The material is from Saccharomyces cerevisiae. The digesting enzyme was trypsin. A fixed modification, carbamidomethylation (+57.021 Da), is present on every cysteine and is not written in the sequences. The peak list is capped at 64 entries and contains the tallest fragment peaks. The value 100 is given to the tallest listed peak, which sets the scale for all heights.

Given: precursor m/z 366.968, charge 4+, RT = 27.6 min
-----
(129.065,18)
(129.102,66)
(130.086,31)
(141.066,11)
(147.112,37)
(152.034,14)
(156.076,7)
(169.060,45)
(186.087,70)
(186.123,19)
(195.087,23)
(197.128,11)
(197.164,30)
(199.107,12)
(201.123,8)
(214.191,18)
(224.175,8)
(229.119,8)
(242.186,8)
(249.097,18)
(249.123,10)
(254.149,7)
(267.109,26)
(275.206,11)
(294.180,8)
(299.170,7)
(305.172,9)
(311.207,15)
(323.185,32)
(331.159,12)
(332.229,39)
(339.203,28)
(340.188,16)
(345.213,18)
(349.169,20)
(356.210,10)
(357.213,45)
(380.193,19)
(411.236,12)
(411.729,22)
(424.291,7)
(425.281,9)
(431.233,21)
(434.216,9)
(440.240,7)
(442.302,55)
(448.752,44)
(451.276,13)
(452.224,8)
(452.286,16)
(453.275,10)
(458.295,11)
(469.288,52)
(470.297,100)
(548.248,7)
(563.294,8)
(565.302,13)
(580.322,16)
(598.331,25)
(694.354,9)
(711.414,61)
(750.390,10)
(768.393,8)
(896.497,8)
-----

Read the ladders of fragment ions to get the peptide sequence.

With m/z 366.968 and charge 4+, the precursor has a neutral mass of 1463.843 Da.

Beginning at water plus a proton (19.018), read the y ions from the C-terminus:
y1 147.112: +128.094 = K
y2 275.206: +128.094 = K
y3 332.229: +57.023 = G
y4 469.288: +137.059 = H
y5 598.331: +129.043 = E
y6 711.414: +113.083 = L/I
y8 896.497: +185.083 = tentatively A + N, or G + Q, order unknown
What is left from the last y ion to MH+: 568.35 = an unread stretch

The b series is read from the N-terminus and starts from a proton (1.007):
b2 242.186: +241.179 = tentatively K + L/I, order unknown
b3 357.213: +115.027 = D
b4 470.297: +113.084 = L/I

b 470.297 plus y 896.497 differs from the neutral mass plus two protons by 99.06 = V

Reading, N- to C-terminus: <241.179>DLV<185.083>LEHGKK (unresolved stretches are given as masses). Read L as L or I.

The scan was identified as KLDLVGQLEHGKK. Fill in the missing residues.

KL weighs 241.179, for the gap of 241.179.
GQ weighs 185.080, for the gap of 185.083.
The peptide's calculated mass is 1463.846 Da.

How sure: 0.99
Fragment assignments: 147.112 y1+, 275.206 y2+, 332.229 y3+, 469.288 y4+, 598.331 y5+, 711.414 y6+, 356.210 y6++, 896.497 y8+, 448.752 y8++, 242.186 b2+, 357.213 b3+, 470.297 b4+, 129.102 y1-H2O+, 130.086 y1-NH3+, 451.276 y4-H2O+, 580.322 y5-H2O+, 411.236 y7-H2O++, 411.729 y7-NH3++, 440.240 y8-NH3++, 224.175 b2-H2O+, 339.203 b3-H2O+, 340.188 b3-NH3+, 452.286 b4-H2O+, 453.275 b4-NH3+, 214.191 a2+, 442.302 a4+, 186.087 internal-GQ, 186.123 internal-GK, 195.087 internal-HG, 201.123 internal-LD-CO, 229.119 internal-LD, 249.097 internal-EH-H2O, 267.109 internal-EH, 299.170 internal-GQL, 323.185 internal-HGK, 380.193 internal-LEH, 452.224 internal-EHGK